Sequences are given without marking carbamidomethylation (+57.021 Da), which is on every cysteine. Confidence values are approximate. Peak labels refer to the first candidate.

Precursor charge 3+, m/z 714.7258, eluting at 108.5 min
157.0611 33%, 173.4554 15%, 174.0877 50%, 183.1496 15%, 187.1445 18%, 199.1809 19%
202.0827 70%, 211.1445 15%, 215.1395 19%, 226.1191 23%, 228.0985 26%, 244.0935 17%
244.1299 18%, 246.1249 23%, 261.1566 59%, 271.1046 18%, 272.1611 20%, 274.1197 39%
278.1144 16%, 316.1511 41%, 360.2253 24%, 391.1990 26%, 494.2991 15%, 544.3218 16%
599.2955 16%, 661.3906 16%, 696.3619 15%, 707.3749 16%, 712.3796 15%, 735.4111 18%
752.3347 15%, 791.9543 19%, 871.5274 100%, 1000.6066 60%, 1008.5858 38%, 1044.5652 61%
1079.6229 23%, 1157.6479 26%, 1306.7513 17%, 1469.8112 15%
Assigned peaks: 261.1566 (y2 +NK), 360.2253 (y3 +V), 661.3906 (y6 +TSI), 871.5274 (y8 +PI), 1008.5858 (y9 +H), 1079.6229 (y10 +A), 1306.7513 (y12 +NL), 1469.8112 (y13 +Y), 735.4111 (y13^2), 791.9543 (y14^2 +L), 202.0827 (b2 +NS), 244.1299 (y2-NH3), 272.1611 (y5-NH3^2), 271.1046 (b3-H2O), 174.0877 (a2), 183.1496 (internal PI-CO), 187.1445 (internal IT-CO), 211.1445 (internal PI), 215.1395 (internal IT), 278.1144 (internal YN), 391.1990 (internal LYN)
Peptide candidates:
* NSSSALLYNLAHPITSIVNK - 0.99
Modifications: none | Molecular formula: C95H156N26O30 | Precursor mass error: +3.5 ppm | Explained intensity: 56% | Backbone bonds with an ion: 10 of 19 | Protein: ABC transporter, substrate-binding protein, family 5 (HMPREF0397_0075, D5RA40) | Organism: Fusobacterium nucleatum | Residues the ladder does not order: N1-S2, S3-L6, N9-L10, P13-I14, T15-I17, N19-K20

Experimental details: Sample from Fusobacterium nucleatum subsp. nucleatum ATCC 23726. Proteins were subjected to digestion with trypsin. Instrument: Orbitrap Fusion; fragmentation: HCD.